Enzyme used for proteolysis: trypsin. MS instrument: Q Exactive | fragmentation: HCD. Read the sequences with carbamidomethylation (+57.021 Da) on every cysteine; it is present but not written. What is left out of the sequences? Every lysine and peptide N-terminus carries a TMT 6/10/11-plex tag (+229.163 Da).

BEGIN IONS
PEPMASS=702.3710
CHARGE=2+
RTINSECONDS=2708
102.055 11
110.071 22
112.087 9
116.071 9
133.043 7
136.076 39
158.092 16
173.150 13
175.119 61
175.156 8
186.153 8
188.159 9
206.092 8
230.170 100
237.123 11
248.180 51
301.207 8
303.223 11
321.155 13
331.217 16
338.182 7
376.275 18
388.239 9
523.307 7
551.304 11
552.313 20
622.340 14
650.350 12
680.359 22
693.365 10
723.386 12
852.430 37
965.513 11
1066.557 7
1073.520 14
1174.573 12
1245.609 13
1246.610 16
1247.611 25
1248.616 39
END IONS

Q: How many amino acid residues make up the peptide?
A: A total of 10 residues.

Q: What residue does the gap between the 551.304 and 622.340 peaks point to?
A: The two peaks differ by 71.036; this matches alanine (A), residue mass 71.037.

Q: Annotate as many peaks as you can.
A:
imm E: 102.055
imm R-NH3: 112.087
imm Y: 136.076
y1-NH3: 158.092
y1: 175.119
whole tag: 230.170
a1: 303.223
y2-NH3: 321.155
b1: 331.217
y2: 338.182
b2: 388.239
a3: 523.307
b3: 551.304
y4: 552.313
b4: 622.340
precursor-H2O²⁺: 693.365
b5: 723.386
b6: 852.430
b7: 965.513
b8: 1066.557
y9: 1073.520

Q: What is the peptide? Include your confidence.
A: TGYATELTYR, 0.99

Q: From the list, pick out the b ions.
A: b1, b2, b3, b4, b5, b6, b7 and b8.

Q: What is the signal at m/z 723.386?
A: The peak at m/z 723.386 is the ion b5, which here means the first 5 residues (TGYAT), charge 1+.

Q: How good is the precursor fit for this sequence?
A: Theory gives m/z 702.3720; the error is then -1.5 ppm.

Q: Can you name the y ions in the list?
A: y1, y2, y4 and y9.